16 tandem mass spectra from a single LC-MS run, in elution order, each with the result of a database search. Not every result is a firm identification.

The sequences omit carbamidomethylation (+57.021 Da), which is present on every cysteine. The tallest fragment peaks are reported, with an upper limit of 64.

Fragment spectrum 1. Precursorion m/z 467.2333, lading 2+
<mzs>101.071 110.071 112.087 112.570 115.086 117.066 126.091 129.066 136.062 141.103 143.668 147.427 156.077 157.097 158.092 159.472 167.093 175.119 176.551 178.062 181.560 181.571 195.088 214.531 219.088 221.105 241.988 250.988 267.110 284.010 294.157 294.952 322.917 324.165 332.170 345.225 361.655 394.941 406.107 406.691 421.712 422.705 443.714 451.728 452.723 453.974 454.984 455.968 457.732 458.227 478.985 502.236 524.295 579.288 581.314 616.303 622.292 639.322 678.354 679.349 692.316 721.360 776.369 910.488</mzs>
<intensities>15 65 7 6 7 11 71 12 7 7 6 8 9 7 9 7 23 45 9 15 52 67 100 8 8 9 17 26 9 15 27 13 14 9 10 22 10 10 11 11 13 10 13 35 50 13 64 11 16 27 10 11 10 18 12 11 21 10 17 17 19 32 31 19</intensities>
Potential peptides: unidentified
Neutral mass: 932.452 Da

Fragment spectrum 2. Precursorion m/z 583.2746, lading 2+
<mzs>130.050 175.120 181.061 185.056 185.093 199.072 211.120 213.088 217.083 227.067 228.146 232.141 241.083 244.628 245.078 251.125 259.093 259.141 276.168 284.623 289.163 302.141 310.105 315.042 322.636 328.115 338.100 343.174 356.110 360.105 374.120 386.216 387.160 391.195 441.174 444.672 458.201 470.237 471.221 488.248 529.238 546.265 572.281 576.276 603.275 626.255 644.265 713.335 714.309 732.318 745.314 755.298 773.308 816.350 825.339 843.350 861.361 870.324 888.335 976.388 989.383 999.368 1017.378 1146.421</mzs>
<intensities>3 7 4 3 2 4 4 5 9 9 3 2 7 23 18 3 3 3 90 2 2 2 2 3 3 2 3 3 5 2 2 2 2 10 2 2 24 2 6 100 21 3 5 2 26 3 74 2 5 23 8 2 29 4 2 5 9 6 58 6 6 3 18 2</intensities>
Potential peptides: no confident match
Neutral mass: 1164.535 Da
Part of the spectrum fits: ARDDADEDEEDPDTR (3+), giving 175.120 -> y1 | 228.146 -> b2 | 276.168 -> y2 | 343.174 -> b3 | 391.195 -> y3 | 458.201 -> b4 | 488.248 -> y4 | 529.238 -> b5 | 603.275 -> y5 | 644.265 -> b6 | 732.318 -> y6 | 773.308 -> b7 | 861.361 -> y7 | 888.335 -> b8 | 976.388 -> y8 | 1017.378 -> b9 | 1146.421 -> b10

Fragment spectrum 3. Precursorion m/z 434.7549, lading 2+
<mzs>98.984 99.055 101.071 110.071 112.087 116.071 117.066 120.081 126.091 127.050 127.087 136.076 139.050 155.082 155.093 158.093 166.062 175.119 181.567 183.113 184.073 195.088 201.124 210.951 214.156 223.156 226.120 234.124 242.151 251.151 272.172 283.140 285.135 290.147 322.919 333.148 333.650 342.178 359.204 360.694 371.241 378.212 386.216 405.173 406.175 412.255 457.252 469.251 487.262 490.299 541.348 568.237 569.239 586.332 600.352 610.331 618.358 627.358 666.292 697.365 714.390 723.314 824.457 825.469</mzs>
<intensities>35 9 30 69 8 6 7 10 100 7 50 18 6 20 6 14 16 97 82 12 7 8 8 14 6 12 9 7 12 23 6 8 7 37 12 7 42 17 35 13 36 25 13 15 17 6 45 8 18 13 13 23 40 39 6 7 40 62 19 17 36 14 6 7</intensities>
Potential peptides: none found
Neutral mass: 867.495 Da
Part of the spectrum fits: GPQVQPSR (2+), giving 155.082 -> b2 | 175.119 -> y1 | 283.140 -> b3 | 359.204 -> y3 | 487.262 -> y4 | 586.332 -> y5 | 714.390 -> y6

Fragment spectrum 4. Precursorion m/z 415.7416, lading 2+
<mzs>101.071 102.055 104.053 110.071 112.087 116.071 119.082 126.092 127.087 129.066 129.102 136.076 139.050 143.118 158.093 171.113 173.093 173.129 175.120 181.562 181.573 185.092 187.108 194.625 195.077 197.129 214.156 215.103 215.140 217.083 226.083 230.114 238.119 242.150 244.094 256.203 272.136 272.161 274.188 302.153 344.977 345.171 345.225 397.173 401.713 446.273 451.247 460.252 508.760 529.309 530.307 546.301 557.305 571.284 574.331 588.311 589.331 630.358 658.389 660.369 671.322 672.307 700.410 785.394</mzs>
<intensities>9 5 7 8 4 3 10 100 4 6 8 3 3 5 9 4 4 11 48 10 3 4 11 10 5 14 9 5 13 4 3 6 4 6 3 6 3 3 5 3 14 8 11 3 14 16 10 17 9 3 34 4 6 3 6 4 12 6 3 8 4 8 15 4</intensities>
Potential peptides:
#1 K(+42.01)ALETAR, 0.40
Neutral mass: 829.469 Da
Annotated peaks: 102.055 -> Imm-E | 112.087 -> Imm-R-NH3 | 126.092 -> Imm-K(ac)-NH3 | 143.118 -> a1 | 158.093 -> y1-NH3 | 175.120 -> y1 | 214.156 -> a2 | 230.114 -> y4-NH3^2 | 242.150 -> b2 | 589.331 -> y5 | 660.369 -> y6

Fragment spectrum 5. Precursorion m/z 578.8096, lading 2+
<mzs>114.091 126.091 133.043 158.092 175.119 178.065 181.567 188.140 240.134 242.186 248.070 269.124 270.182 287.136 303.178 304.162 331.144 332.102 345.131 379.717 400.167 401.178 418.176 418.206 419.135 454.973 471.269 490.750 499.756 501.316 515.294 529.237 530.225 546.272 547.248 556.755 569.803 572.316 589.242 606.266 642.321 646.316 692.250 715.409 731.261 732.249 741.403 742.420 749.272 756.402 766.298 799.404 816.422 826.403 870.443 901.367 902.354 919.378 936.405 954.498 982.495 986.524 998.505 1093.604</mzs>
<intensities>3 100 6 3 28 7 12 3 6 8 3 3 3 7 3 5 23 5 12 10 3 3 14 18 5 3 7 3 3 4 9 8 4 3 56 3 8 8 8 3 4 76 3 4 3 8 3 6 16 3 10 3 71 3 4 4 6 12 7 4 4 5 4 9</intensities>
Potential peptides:
#1 (+42.01)-VQESRPGSVR, 0.50
Neutral mass: 1155.605 Da
Annotated peaks: 114.091 -> a1 | 158.092 -> y1-NH3 | 175.119 -> y1 | 379.717 -> y7^2 | 499.756 -> y9-NH3^2 | 515.294 -> y5 | 569.803 -> precursor-H2O^2 | 642.321 -> b5 | 741.403 -> y7-NH3 | 870.443 -> y8-NH3 | 954.498 -> a9 | 982.495 -> b9 | 998.505 -> y9-NH3

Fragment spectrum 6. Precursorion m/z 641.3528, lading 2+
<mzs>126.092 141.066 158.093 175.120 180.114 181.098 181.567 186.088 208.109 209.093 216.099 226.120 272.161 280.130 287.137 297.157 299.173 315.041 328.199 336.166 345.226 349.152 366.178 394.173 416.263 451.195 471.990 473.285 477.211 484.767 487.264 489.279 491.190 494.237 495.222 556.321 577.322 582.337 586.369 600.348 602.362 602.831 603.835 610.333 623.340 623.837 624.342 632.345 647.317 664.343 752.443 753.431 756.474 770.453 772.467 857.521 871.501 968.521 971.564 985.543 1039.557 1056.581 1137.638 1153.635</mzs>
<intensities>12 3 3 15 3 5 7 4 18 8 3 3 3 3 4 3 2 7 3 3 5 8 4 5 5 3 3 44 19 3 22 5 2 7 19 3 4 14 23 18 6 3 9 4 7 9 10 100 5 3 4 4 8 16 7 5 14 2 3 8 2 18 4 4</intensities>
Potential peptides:
#1 FYEQKLGAK(+42.01)R, 0.80
Neutral mass: 1280.691 Da
Annotated peaks: 126.092 -> Imm-K(ac)-NH3 | 158.093 -> y1-NH3 | 175.120 -> y1 | 299.173 -> int. GAK(+42.01) | 328.199 -> y2-NH3 | 345.226 -> y2 | 416.263 -> y3 | 473.285 -> y4 | 586.369 -> y5 | 632.345 -> precursor-H2O^2 | 971.564 -> y8

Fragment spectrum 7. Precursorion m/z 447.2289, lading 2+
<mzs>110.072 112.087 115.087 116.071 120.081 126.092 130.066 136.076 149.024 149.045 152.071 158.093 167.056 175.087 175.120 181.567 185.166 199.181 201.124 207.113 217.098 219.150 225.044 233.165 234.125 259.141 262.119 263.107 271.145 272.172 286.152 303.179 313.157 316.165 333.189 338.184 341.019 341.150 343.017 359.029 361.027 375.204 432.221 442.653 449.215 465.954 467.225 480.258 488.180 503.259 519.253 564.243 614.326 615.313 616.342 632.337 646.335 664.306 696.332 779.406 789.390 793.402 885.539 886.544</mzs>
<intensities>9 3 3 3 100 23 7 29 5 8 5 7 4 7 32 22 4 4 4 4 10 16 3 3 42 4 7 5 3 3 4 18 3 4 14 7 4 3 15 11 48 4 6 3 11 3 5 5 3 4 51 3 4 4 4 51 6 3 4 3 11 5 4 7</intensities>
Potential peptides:
#1 NFLSEQR, 0.98
Precursor error: +3.3 ppm | Neutral mass: 892.443 Da
Annotated peaks: 112.087 -> Imm-R-NH3 | 120.081 -> Imm-F | 158.093 -> y1-NH3 | 175.120 -> y1 | 201.124 -> int. LS | 234.125 -> a2 | 262.119 -> b2 | 286.152 -> y2-NH3 | 303.179 -> y2 | 375.204 -> b3 | 432.221 -> y3 | 519.253 -> y4 | 614.326 -> y5-H2O | 615.313 -> y5-NH3 | 632.337 -> y5 | 779.406 -> y6

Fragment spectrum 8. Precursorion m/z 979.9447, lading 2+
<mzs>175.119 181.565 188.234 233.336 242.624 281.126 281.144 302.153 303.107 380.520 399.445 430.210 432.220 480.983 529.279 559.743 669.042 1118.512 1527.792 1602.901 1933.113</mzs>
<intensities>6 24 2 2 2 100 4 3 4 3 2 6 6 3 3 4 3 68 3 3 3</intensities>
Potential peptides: no peptide assigned
Neutral mass: 1957.875 Da

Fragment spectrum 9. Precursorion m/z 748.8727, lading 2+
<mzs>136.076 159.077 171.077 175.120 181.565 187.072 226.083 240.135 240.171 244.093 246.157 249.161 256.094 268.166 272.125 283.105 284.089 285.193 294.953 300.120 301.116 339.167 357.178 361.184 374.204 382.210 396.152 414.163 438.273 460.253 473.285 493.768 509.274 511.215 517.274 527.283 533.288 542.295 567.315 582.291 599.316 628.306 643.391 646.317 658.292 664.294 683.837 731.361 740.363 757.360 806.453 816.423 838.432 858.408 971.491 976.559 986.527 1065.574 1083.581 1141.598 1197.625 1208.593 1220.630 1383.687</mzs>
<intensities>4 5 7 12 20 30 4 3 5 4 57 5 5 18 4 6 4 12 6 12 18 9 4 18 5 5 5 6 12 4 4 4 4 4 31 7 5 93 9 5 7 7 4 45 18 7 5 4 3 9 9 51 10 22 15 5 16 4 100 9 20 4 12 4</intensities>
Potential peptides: not identified
Neutral mass: 1495.731 Da

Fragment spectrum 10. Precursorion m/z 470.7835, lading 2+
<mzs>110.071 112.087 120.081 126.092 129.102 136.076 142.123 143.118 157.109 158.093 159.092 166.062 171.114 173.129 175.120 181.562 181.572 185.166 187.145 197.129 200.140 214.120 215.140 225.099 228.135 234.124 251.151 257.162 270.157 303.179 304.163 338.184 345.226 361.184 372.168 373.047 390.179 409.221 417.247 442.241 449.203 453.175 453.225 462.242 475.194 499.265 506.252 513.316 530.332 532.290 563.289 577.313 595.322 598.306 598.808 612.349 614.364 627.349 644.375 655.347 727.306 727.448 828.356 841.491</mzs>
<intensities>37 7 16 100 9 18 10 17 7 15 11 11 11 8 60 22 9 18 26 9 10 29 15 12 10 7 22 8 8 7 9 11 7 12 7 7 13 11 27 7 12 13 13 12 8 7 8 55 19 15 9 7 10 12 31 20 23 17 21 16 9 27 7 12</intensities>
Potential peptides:
#1 VNLTPIQR, 0.95
Precursor error: +2.4 ppm | Neutral mass: 939.552 Da
Annotated peaks: 112.087 -> Imm-R-NH3 | 157.109 -> y1-H2O | 158.093 -> y1-NH3 | 175.120 -> y1 | 214.120 -> b2 | 257.162 -> y4^2 | 303.179 -> y2 | 513.316 -> y4 | 614.364 -> y5 | 727.448 -> y6 | 841.491 -> y7

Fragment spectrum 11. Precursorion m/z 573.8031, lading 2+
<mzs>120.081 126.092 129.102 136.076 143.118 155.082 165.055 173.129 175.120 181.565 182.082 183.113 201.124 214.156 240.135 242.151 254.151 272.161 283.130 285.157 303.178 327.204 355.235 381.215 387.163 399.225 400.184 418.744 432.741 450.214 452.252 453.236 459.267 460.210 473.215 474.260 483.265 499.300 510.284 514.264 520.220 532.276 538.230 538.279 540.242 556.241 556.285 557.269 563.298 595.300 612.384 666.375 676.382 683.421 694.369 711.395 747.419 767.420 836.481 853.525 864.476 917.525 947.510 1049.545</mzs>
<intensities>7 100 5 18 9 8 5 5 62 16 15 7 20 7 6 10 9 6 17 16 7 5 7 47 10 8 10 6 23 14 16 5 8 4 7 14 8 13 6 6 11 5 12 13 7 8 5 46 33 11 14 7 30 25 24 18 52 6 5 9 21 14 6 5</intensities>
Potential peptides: unassigned
Neutral mass: 1145.592 Da

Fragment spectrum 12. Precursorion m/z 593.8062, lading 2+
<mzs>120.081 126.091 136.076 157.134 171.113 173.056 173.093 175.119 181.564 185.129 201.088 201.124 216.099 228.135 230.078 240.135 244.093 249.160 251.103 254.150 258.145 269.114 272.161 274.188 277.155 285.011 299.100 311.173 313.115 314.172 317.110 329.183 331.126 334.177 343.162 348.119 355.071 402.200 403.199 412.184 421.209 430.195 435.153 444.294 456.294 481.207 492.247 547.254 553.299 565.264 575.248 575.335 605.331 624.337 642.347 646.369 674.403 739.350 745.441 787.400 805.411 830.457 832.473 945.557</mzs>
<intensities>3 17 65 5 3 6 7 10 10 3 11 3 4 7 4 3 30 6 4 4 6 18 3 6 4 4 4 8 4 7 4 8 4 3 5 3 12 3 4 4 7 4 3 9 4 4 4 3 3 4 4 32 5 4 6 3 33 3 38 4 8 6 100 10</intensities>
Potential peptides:
#1 AELASK(+42.01)YIYS, 0.80
Neutral mass: 1185.598 Da
Annotated peaks: 126.091 -> Imm-K(ac)-NH3 | 136.076 -> Imm-Y | 173.093 -> a2 | 201.088 -> b2 | 251.103 -> y2-H2O | 254.150 -> int. LAS-H2O | 269.114 -> y2 | 272.161 -> int. LAS | 311.173 -> int. ASK(+42.01)-H2O | 314.172 -> b3 | 329.183 -> int. ASK(+42.01) | 403.199 -> int. SK(+42.01)Y-H2O | 421.209 -> int. SK(+42.01)Y | 492.247 -> int. ASK(+42.01)Y | 624.337 -> b6-H2O | 642.347 -> b6 | 787.400 -> b7-H2O | 805.411 -> b7

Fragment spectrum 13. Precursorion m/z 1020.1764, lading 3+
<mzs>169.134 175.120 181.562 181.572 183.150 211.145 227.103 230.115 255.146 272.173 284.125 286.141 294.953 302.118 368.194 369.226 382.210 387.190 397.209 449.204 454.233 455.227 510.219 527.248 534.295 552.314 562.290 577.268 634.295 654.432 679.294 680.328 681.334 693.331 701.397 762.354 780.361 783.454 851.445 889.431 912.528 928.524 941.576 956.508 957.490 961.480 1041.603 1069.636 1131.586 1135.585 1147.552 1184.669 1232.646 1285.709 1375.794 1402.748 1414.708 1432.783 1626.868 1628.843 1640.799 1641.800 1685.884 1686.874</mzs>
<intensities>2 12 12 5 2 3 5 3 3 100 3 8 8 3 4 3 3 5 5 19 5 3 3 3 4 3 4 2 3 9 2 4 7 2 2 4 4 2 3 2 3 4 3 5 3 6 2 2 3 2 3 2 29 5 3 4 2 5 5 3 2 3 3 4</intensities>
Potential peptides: no confident match
Neutral mass: 3057.507 Da

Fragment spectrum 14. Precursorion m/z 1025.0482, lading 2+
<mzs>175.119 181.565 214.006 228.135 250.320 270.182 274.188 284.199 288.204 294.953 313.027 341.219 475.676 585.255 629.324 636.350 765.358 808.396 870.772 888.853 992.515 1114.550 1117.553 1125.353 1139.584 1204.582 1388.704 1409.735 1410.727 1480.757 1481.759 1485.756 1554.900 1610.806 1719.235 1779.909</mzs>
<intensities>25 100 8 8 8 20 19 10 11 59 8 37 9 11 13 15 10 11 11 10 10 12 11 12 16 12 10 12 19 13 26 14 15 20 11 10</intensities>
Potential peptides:
#1 VK(+42.01)AVEAGNVFAIGDVTNFR, 0.85
#2 (+42.01)-VKAVEAGNVFAIGDVTNFR, 0.10
These differ only in where the modification sits.
Precursor error: +6.2 ppm | Neutral mass: 2048.082 Da
Annotated peaks for the leading candidate: 175.119 -> y1 | 270.182 -> b2 | 341.219 -> b3 | 636.350 -> y5 | 808.396 -> y7 | 992.515 -> y9 | 1139.584 -> y10 | 1480.757 -> y14 | 1779.909 -> y17

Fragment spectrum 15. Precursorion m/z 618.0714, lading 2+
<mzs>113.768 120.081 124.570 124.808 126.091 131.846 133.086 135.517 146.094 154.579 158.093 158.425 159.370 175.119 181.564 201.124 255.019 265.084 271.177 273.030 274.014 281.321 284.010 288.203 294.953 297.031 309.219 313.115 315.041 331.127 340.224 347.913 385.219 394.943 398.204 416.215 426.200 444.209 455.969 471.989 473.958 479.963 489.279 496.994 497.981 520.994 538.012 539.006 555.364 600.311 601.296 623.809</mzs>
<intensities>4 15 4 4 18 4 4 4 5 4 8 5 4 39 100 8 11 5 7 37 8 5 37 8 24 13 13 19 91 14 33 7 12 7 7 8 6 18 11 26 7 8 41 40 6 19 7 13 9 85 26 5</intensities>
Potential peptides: no reliable match
Neutral mass: 1234.128 Da

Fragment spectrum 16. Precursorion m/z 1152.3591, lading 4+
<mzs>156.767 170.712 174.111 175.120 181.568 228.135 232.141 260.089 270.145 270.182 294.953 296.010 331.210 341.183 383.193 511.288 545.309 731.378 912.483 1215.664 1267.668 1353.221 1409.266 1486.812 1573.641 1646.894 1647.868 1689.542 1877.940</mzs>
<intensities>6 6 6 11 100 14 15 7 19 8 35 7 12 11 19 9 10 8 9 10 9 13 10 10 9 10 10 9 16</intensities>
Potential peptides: unidentified
Neutral mass: 4605.407 Da

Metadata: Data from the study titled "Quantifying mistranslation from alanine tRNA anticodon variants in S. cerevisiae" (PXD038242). The analysed material came from Saccharomyces cerevisiae. The sample: material: cells; medium: medium lacking leucine and uracil. Proteins were digested with trypsin. Fragmentation: HCD; instrument: Orbitrap Eclipse.